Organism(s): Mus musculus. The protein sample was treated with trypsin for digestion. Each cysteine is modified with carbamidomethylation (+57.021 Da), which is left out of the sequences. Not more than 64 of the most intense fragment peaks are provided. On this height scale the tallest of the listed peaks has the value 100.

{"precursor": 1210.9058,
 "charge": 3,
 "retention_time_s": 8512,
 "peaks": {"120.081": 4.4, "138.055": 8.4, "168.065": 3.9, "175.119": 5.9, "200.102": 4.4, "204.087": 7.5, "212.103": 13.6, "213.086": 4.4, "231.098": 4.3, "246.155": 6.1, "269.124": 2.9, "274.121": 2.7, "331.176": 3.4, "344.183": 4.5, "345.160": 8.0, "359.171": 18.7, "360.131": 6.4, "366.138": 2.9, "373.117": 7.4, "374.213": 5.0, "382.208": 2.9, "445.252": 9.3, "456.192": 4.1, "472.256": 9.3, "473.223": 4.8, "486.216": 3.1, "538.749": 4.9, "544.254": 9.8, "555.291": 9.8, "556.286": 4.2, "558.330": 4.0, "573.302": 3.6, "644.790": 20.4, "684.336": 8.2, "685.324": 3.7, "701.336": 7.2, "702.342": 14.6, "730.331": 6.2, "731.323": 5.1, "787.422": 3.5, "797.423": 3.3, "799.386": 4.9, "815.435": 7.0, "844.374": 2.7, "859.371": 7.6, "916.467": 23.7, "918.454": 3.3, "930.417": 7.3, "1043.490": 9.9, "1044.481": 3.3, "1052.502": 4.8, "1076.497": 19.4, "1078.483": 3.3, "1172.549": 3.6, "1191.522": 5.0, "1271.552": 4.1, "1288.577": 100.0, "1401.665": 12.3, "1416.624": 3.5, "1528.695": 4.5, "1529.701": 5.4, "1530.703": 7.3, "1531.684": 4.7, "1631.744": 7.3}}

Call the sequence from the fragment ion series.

The precursor at m/z 1210.9058 with charge 3+ has a neutral mass of 3629.696 Da.

Series: y; read from: C-terminus; start: water plus a proton (19.018):
y1 175.119: +156.101 = R
y2 246.155: +71.036 = A
y3 374.213: +128.058 = Q
y4 445.252: +71.039 = A
y5 558.330: +113.078 = L/I
y ion 916.467: +358.137 = a gap, not read here
y ion 1076.497: +160.030 = C(+57.02)
y ion 1191.522: +115.025 = D
y ion 1288.577: +97.055 = P
y ion 1401.665: +113.088 = L/I
y ion 1530.703: +129.038 = E
y ion 1631.744: +101.041 = T
Final y -> MH+: 1998.96 = a gap, not read here

We read the b series from the N-terminus, starting from a proton (1.007):
b2 200.102: +199.095 = tentatively A + Q, order unknown
b3 360.131: +160.029 = C(+57.02)
b4 473.223: +113.092 = L/I
b5 544.254: +71.031 = A
b6 730.331: +186.077 = W
b7 859.371: +129.040 = E
b8 930.417: +71.046 = A
b9 1043.490: +113.073 = L/I
b10 1172.549: +129.059 = E

b 1172.549 plus y 1631.744 differs from the neutral mass plus two protons by 827.42 = a gap, not read here

These singly charged ions give only part of the sequence: <199.095>CLAWEALE<827.42>TELPDC<358.137>LAQAR. L stands for leucine or isoleucine, which have the same mass.

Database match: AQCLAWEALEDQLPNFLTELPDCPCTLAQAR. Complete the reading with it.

AQ accounts for the 199.095 gap (calc. 199.096).
DQLPNFL accounts for the 827.42 gap (calc. 827.418).
PC(cam)T accounts for the 358.137 gap (calc. 358.131).
The peptide's calculated mass is 3629.695 Da.

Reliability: 99%
Peaks accounted for:
mz,ion
120.081,imm F
175.119,y1
200.102,b2
212.103,int. PN
213.086,int. PD
231.098,int. TE
246.155,y2
274.121,int. CL
344.183,int. LTE
345.160,int. CLA
359.171,int. PNF
360.131,b3
373.117,int. PDC
374.213,y3
445.252,y4
456.192,b4-NH3
472.256,int. LPNF
473.223,b4
486.216,int. LEDQ
538.749,y9++
544.254,b5
558.330,y5
573.302,int. PNFLT
644.790,y11++
701.336,y12++
702.342,a6
730.331,b6
859.371,b7
916.467,y8
930.417,b8
1043.490,b9
1076.497,y9
1172.549,b10
1191.522,y10
1271.552,y11-NH3
1288.577,y11
1401.665,y12
1528.695,b13
1529.701,b13 isotope
1530.703,y13
1631.744,y14